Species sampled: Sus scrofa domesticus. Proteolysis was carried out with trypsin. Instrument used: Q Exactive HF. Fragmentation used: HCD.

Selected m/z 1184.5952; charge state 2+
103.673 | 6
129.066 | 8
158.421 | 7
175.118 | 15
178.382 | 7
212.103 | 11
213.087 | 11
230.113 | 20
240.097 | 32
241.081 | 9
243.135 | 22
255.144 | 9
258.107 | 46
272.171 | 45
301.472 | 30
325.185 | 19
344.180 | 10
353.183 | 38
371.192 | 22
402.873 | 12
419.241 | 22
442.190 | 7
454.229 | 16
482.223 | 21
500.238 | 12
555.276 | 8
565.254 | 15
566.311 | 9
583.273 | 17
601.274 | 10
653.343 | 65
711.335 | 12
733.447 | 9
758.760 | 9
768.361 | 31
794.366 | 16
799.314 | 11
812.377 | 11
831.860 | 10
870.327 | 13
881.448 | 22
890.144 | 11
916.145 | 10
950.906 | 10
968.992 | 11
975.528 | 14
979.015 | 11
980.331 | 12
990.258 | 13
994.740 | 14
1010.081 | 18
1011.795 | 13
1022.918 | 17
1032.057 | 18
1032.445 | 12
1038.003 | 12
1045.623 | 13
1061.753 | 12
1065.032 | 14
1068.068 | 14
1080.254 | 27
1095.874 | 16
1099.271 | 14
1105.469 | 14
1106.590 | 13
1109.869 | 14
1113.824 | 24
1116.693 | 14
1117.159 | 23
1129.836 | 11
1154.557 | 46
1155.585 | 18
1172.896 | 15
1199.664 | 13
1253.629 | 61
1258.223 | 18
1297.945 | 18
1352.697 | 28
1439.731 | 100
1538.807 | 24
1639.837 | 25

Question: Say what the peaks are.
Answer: 1439.731: y12, 653.343: y5, 1253.629: y10, 258.107: b2, 1154.557: y9, 272.171: y2, 353.183: b3-H2O, 240.097: b2-H2O, 768.361: y6, 1352.697: y11, 1639.837: y14, 1538.807: y13, 243.135: internal LE, 371.192: b3, 881.448: y7, 419.241: y3, 482.223: b4-H2O, 230.113: a2, 583.273: b5-H2O, 175.118: y1, 500.238: b4, 711.335: b6-H2O, 812.377: b7-H2O, 344.180: internal LET, 601.274: b5, 566.311: y4, 255.144: y2-NH3, 241.081: b2-NH3

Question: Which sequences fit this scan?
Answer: EQLETQTVSVVC(+57.02)LLN(+0.98)SFFPR
Estimated probability: 99%

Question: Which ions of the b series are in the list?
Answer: b2, b3, b4 and b5.